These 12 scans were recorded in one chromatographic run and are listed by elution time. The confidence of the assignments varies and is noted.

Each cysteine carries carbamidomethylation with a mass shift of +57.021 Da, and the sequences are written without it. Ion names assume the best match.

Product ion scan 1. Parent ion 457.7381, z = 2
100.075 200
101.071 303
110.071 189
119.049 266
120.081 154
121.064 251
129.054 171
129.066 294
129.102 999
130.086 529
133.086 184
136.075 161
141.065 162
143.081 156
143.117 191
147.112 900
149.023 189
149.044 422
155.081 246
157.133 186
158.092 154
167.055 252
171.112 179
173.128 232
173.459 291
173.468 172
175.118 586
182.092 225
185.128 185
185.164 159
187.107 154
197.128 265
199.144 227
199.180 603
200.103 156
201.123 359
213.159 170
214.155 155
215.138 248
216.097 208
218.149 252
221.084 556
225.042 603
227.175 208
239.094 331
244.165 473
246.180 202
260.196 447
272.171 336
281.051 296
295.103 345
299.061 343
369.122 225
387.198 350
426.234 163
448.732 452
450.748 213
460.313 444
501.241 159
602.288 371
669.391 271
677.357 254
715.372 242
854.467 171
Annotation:
101.07  a1
158.09  y1-17
175.12  y1
182.09  b2-18
200.10  b2
387.20  y3
448.73  precursor-18(2+)
501.24  y4
602.29  y5
715.37  y6
Top candidate: QAITNPDR (probable)

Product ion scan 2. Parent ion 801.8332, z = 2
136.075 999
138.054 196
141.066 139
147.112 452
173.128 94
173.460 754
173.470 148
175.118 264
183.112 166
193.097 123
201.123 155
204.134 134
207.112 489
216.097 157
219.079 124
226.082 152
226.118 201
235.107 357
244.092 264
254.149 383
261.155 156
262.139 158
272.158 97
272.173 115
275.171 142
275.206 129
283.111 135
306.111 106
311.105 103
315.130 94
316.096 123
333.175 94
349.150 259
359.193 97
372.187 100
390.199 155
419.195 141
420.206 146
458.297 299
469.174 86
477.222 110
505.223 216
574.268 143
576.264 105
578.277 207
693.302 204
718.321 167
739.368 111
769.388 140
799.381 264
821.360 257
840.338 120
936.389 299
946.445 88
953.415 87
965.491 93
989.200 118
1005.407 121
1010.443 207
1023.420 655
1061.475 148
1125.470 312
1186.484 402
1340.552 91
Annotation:
136.08  Imm-Y
147.11  y1
207.11  a2
235.11  b2
262.14  y2
315.13  internal ANE
333.18  y3
349.15  b3
420.21  y4
578.28  y6
693.30  y7
840.34  y8
936.39  y9-17
946.45  y10-64
953.42  y9
1010.44  y10
1061.48  y11-64
1125.47  y11
Top candidate: YANEN[Deamidated]GLM[Oxidation]DGTSADK (secure)

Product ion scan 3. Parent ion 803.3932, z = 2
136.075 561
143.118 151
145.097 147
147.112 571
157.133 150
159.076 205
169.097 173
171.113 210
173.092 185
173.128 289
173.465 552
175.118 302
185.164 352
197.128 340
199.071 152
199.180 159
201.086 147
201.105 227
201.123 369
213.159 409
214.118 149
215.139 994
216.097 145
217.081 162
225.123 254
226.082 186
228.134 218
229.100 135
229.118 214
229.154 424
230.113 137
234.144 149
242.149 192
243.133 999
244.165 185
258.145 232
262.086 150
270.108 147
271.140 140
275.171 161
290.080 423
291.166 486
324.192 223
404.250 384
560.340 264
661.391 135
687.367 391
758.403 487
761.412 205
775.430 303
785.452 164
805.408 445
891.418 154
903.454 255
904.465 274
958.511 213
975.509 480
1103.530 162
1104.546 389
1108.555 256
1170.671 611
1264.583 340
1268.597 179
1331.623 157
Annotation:
147.11  y1
215.14  a2
225.12  b2-18
234.14  y2
243.13  b2
258.15  internal TGV
291.17  y3
324.19  b3-18
404.25  y4
560.34  y6
661.39  y7
758.40  y8-17
775.43  y8
904.47  y9
975.51  y10
1104.55  y11
1264.58  y12
Top candidate: ELVCEAQ[Deamidated]NTGVIGSK (probable)

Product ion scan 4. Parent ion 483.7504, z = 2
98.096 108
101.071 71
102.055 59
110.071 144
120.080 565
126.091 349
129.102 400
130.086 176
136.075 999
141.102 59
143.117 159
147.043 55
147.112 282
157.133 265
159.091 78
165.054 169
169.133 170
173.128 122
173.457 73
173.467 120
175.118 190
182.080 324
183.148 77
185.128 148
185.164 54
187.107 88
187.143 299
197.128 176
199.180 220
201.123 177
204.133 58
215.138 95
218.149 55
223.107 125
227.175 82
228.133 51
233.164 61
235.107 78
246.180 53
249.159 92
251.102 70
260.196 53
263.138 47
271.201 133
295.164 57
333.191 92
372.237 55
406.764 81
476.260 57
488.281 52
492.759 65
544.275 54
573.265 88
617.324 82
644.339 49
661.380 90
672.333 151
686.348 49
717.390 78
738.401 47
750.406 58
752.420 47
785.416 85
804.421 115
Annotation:
101.07  Imm-Q
136.08  Imm-Y
169.13  a2
182.08  y1
197.13  b2
295.16  y2
544.28  b5
573.27  internal PPSYQ
644.34  a6
672.33  b6
686.35  internal PPSYQL
785.42  b7
Top candidate: VPPSYQLY (uncertain)

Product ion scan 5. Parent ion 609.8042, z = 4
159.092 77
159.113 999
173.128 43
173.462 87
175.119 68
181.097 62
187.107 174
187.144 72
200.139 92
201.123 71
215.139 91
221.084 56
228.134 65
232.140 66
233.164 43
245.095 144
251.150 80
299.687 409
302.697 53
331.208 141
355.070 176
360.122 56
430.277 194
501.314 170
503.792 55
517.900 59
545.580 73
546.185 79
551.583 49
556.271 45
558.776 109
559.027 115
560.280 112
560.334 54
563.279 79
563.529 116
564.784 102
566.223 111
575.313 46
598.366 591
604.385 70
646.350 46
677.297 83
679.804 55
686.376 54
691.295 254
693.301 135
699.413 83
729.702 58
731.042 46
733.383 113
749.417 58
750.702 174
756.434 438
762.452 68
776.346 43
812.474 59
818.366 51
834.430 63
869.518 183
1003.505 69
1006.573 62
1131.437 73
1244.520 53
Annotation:
159.11  a2
175.12  y1
187.11  b2
232.14  y2
245.10  internal PM[Oxidation]
251.15  internal LH
299.69  y6(2+)
331.21  y3
360.12  internal PM[Oxidation]D
430.28  y4
501.31  y5
503.79  y10(2+)
546.19  internal PM[Oxidation]DGE
560.33  y11(2+)
563.28  y21(4+)
563.53  y21(4+) M+1
598.37  y6
686.38  y13(2+)
699.41  y7
750.70  y21(3+)
756.43  y8
869.52  y9
1003.51  y19(2+)
1006.57  y10
Top candidate: SVPM[Oxidation]DGEYGLHDIHIGTPAVVGR (uncertain) / SVPM[Oxidation]DGEYGLHDLHIGTPAVVGR (uncertain)

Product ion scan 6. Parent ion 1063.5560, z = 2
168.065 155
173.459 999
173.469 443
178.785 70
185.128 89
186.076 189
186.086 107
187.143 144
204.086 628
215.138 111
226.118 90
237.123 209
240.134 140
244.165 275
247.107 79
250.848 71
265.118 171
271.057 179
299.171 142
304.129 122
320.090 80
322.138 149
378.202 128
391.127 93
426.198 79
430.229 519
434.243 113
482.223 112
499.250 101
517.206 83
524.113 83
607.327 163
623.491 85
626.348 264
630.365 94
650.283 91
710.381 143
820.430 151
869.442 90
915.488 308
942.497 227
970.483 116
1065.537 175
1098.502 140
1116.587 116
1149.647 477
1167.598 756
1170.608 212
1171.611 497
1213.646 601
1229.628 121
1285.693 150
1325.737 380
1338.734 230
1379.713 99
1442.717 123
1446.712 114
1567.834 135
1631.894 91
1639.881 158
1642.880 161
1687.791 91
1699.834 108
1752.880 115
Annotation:
185.13  b2
299.17  b3
430.23  y4
482.22  b5-17
499.25  b5
626.35  y6
869.44  y16-17(2+)
970.48  y18(2+)
1167.60  y11
Top candidate: LANAELTMIPQNTTPVPADK picked at isotope +2 (favoured)

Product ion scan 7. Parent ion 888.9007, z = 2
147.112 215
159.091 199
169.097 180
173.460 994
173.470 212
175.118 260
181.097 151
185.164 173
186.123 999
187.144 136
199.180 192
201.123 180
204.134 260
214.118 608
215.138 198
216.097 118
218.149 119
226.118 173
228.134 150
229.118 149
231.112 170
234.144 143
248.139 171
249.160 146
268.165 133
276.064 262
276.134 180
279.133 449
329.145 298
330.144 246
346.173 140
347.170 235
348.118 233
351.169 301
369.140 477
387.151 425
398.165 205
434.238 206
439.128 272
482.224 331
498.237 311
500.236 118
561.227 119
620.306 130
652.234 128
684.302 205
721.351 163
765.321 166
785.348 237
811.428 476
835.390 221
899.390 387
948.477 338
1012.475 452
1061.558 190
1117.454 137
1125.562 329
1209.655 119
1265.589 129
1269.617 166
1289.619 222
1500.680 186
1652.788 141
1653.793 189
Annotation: none
Top candidate: no reliable match

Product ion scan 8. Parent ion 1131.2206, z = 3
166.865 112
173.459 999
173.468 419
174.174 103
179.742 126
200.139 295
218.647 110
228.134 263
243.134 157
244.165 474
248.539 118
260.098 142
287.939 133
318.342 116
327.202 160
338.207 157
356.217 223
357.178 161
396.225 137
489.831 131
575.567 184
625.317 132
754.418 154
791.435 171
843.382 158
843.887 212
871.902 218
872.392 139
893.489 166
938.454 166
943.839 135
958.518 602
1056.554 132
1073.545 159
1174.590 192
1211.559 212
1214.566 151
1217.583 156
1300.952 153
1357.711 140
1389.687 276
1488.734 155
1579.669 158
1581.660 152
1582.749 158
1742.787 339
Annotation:
200.14  a2
228.13  b2
327.20  internal IVN
357.18  b3
958.52  y10
1073.55  y11
1174.59  y12
1389.69  y14
1488.73  y15
1579.67  b13
Top candidate: NLEDDENYDETKLPIIVNTTDPAATVTVDGK picked at isotope +1 (probable)

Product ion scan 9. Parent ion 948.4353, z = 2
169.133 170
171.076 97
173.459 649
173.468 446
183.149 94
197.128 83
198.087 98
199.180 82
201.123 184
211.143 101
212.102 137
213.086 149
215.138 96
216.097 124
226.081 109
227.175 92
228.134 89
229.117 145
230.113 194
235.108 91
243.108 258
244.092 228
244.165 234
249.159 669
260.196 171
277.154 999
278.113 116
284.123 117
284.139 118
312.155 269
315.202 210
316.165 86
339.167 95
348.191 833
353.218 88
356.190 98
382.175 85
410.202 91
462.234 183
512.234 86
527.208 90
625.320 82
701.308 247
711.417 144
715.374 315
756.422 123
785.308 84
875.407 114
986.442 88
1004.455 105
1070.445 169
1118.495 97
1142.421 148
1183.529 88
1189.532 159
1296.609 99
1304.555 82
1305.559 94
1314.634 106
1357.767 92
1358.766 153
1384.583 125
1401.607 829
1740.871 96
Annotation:
249.16  a2
260.20  y2
277.15  b2
284.12  internal PDA
316.17  internal AFP
348.19  b3
382.18  internal YAF
701.31  y12(2+)
986.44  y8-18
1004.46  y8
1118.50  y9
1189.53  y10
1304.56  y11
1305.56  y11 M+1
1384.58  y12-17
1401.61  y12
Top candidate: IYAFPDANN[Deamidated]CPWGELK (favoured) / IYAFPDAN[Deamidated]NCPWGELK (outside chance)

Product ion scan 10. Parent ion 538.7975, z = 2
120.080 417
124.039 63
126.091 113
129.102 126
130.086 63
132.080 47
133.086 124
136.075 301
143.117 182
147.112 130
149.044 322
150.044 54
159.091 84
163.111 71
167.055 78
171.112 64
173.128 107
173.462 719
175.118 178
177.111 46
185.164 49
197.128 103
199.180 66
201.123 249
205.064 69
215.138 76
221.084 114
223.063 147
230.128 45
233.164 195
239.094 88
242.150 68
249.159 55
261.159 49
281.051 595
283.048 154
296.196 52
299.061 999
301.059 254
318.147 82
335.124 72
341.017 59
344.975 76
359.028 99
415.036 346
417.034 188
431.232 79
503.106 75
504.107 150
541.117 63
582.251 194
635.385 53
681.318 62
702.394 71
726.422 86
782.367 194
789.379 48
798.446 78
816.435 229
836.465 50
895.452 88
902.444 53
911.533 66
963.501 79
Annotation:
120.08  Imm-F
159.09  Imm-W
175.12  y1
233.16  a2
261.16  b2
702.39  y5
816.44  y6
963.50  y7
Top candidate: IFNWDILR (probable)

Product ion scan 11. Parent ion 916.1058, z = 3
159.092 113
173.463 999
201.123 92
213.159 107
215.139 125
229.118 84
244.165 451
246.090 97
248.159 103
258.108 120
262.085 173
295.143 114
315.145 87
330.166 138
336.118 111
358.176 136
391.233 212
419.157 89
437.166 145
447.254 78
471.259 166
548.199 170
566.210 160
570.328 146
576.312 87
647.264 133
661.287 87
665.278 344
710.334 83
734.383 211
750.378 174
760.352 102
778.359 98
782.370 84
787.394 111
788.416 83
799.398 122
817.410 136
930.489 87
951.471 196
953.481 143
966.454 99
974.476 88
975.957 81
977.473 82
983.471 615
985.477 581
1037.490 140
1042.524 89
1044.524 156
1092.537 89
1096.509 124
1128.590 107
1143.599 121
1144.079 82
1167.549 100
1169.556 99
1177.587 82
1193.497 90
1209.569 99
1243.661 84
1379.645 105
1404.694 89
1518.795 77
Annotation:
244.17  y2
330.17  internal TEV
336.12  b3
358.18  internal PPY
391.23  y3
419.16  b4-18
437.17  b4
471.26  internal IPPY
548.20  b5-18
566.21  b5
570.33  internal PPYLV
576.31  y5
647.26  b6-18
665.28  b6
734.38  y7
760.35  b7-18
778.36  b7
951.47  y18-64(2+)
983.47  y18(2+)
1096.51  y10
1167.55  y11
Top candidate: DGYTEVIPPYLVNDASM[Oxidation]QGTGQFPK picked at isotope +3 (probable)

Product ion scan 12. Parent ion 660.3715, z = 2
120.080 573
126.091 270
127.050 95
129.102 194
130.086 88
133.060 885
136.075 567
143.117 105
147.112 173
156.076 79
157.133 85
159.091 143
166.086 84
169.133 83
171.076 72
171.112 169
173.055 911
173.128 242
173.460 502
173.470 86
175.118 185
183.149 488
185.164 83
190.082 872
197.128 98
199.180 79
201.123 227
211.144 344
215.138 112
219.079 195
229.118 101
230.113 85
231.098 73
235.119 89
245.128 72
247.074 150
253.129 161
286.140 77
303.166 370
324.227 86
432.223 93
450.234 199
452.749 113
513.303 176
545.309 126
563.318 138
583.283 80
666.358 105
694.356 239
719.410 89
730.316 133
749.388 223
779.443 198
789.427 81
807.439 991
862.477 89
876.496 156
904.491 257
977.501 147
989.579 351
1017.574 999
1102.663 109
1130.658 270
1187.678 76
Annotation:
120.08  Imm-F
133.06  y1
143.12  internal IG-28
171.11  internal IG
173.06  y2-17
183.15  a2
190.08  y2
211.14  b2
245.13  internal PF
286.14  y3-17
303.17  y3
324.23  internal PII
450.23  internal PPGPT
513.30  y5
545.31  b6-18
563.32  b6
779.44  a8
789.43  b8-18
807.44  b8
876.50  a9
904.49  b9
989.58  a10
1017.57  b10
1102.66  a11
1130.66  b11
1187.68  b12
Top candidate: LPPGPTPFPIIGN (secure)

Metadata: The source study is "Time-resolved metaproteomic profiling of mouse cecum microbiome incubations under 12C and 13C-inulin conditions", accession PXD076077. Cecal microbial cells incubated anaerobically at 37 °C in 10-fold diluted Gifu medium with 4 g/l inulin or U-13C-inulin; proteins trypsin-digested; label-free DDA LC-MS/MS on Orbitrap Fusion. Cleaved with trypsin. Instrument: Orbitrap Fusion, HCD.